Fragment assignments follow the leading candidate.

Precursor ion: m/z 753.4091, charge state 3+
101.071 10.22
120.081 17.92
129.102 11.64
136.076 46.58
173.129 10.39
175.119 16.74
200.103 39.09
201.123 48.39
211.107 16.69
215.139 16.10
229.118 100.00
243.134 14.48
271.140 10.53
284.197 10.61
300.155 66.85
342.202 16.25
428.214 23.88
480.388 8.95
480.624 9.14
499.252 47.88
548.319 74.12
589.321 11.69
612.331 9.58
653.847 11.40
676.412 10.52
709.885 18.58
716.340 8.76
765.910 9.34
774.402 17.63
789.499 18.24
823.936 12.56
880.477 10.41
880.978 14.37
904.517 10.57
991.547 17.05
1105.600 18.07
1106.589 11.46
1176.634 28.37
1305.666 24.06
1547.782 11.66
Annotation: 175.119 (y1 +R) | 548.319 (y4 +PYL) | 676.412 (y5 +K) | 789.499 (y6 +L) | 904.517 (y7 +D) | 991.547 (y8 +S) | 1105.600 (y9 +N) | 1176.634 (y10 +A) | 1305.666 (y11 +E) | 709.885 (y12^2 +L) | 1547.782 (y13 +E) | 774.402 (y13^2) | 823.936 (y14^2 +V) | 880.477 (y15^2 +L) | 229.118 (b2 +[+27.9949]-SI) | 300.155 (b3 +A) | 428.214 (b4 +Q) | 499.252 (b5 +A) | 612.331 (b6 +L) | 211.107 (b2-18) | 201.123 (a2) | 200.103 (AQ internal) | 215.139 (EL-28 internal) | 243.134 (EL internal) | 271.140 (AQA internal) | 284.197 (ALV internal) | 342.202 (LVE internal) | 101.071 (immonium Q) | 136.076 (immonium Y) | 880.978 (y15^2 13C)
Candidate peptides:
1. [+27.9949]-SIAQALVELEANSDLKPYLR (0.90)
PTMs: formylation on the N-terminus | Elemental formula: C100H164N26O33 | Theoretical neutral mass: 2257.1954 Da | Precursor mass error: +4.5 ppm | Cleavages seen: 16 of 19 | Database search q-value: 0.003 | Precursor neutral mass: 2257.205 Da

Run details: This one is from Drosophila melanogaster. The peptides result from digestion with trypsin. Precursors were fragmented using HCD; instrument: Q Exactive.